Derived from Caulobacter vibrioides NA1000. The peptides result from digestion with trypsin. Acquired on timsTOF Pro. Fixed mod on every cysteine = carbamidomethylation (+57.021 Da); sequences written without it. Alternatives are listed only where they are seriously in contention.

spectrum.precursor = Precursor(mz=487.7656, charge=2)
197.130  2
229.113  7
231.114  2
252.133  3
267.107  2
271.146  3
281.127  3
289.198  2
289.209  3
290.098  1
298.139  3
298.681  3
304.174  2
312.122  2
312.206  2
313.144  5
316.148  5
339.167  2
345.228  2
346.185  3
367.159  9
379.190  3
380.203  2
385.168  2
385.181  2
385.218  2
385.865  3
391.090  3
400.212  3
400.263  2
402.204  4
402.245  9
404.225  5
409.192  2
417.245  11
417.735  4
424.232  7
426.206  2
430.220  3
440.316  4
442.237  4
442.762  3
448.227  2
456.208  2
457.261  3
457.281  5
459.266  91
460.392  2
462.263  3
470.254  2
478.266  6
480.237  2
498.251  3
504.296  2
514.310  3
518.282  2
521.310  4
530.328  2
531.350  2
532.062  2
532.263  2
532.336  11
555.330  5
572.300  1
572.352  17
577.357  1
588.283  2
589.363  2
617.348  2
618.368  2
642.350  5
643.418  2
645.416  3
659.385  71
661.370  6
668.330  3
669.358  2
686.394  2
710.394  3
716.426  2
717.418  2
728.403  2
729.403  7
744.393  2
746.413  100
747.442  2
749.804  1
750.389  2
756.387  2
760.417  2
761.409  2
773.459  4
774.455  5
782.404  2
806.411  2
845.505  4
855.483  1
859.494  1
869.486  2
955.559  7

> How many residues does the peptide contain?
Length: 10 residues.

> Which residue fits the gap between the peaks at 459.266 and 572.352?
The observed gap, 113.086, agrees with the residue mass of leucine or isoleucine (L/I), 113.084.

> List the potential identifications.
DLSSIGGGLR [0.99]

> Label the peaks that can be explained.
298.139: b(3)-H2O+; 316.148: b(3)+; 345.228: y(3)+; 385.168: b(4)-H2O+; 385.218: y(4)-NH3+; 402.245: y(4)+; 442.237: y(5)-NH3+; 459.266: y(5)+; 498.251: b(5)-H2O+; 555.330: y(6)-NH3+; 572.352: y(6)+; 642.350: y(7)-NH3+; 659.385: y(7)+; 728.403: y(8)-H2O+; 729.403: y(8)-NH3+; 746.413: y(8)+; 782.404: b(9)-H2O+; 859.494: y(9)+

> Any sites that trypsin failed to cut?
Missed cleavages: none.

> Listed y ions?
y3, y4, y5, y6, y7, y8 and y9.

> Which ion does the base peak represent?
Peak at m/z 746.413, assigned y(8)+: the last 8 residues (SSIGGGLR), charge 1+.